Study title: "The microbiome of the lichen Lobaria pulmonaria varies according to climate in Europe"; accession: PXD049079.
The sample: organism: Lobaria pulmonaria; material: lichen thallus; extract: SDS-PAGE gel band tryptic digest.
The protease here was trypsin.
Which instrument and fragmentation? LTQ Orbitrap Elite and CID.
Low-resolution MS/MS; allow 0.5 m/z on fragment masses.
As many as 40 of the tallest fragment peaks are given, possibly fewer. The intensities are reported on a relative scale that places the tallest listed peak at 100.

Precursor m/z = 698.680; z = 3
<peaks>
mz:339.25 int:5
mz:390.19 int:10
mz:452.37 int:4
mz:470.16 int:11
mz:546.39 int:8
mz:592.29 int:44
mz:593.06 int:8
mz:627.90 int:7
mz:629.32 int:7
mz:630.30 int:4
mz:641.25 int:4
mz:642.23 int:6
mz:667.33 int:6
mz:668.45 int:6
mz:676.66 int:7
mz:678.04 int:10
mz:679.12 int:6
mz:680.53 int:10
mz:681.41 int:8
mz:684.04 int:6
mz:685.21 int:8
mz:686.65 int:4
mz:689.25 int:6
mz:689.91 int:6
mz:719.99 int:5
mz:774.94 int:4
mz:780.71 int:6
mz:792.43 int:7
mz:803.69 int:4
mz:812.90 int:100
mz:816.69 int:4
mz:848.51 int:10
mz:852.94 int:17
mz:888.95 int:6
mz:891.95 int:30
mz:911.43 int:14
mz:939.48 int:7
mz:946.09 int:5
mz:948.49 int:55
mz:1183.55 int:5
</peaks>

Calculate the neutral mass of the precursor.
2093.018 Da [(m/z − 1.00728) × 3].

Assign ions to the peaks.
  390.19 y_3
  546.39 y_5
  792.43 y_7
  939.48 y_8
  1183.55 y_10
  592.29 y_10^2+
  627.90 y_11^2+
  685.21 y_12^2+
  812.90 y_15^2+
  848.51 y_16^2+
  891.95 y_17^2+
  948.49 y_18^2+
  911.43 b_10
  774.94 b_15^2+
  852.94 b_17^2+
  452.37 b_5-H2O
  470.16 b_5 or y_8^2+

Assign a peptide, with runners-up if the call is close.
1. VVISAPSADAPM(+15.99)FVM(+15.99)GVNEK [almost certain]

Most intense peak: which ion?
m/z 812.90: y_15^2+, the last 15 residues (PSADAPMFVMGVNEK), charge 2+.

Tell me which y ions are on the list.
y3, y5, y7, y8, y10, y11, y12, y15, y16, y17 and y18.

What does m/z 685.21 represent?
m/z: 685.21 | Ion: y_12^2+ | Description: the last 12 residues (DAPMFVMGVNEK), charge 2+